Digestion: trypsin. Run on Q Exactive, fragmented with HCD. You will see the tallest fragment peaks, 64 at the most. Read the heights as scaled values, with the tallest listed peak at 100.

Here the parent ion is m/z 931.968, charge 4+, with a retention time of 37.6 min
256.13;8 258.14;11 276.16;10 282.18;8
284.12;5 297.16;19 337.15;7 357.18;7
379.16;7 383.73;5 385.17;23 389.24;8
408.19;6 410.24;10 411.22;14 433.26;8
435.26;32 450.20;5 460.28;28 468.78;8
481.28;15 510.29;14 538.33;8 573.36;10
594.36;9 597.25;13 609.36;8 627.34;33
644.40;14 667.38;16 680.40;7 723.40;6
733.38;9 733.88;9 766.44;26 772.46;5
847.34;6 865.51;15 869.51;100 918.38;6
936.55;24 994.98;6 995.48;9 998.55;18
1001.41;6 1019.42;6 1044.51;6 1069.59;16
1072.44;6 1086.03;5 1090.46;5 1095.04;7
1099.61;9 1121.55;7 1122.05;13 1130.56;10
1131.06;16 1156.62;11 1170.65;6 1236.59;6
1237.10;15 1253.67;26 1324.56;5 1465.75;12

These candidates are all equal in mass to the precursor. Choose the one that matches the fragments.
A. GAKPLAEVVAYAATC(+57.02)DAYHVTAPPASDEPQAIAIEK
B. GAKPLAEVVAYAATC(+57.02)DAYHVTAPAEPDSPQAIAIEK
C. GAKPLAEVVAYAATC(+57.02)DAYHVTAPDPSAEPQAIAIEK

GAKPLAEVVAYAATC(+57.02)DAYHVTAPDPSAEPQAIAIEK, option C. How many b and y ions does each candidate match? 25 for A, 24 for B and 30 for C.

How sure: confident
Fragment annotation:
869.51	y8
627.34	y12^2
435.26	y8^2
460.28	y4
1253.67	y12
766.44	b8
936.55	b10
385.17	int(TAPD)
297.16	int(PQA)
998.55	y9
667.38	b7
1069.59	y10
1131.06	b22^2+i
481.28	int(PQAIA)
1237.10	b24^2+i
865.51	b9
644.40	y6
411.22	int(PLAE)
510.29	int(PLAEV)
597.25	int(PDPSAE)
1122.05	b22-17^2
1465.75	y14
1156.62	y11
258.14	y2-18
410.24	int(PQAI)
276.16	y2
573.36	y5
1130.56	b22^2
995.48	b19^2+i
1099.61	b11
733.88	y14^2+i
733.38	y14^2
594.36	int(PQAIAI)
389.24	y3
433.26	b9^2
609.36	int(PLAEVV)
256.13	int(PSA)
538.33	b6
468.78	b10^2
282.18	int(PLA)
1095.04	b21^2
1121.55	b22-18^2
1236.59	b24^2
1044.51	b20^2
994.98	b19^2
1170.65	b12
772.46	y7
383.73	b8^2
1086.03	b21-18^2
284.12	int(APD)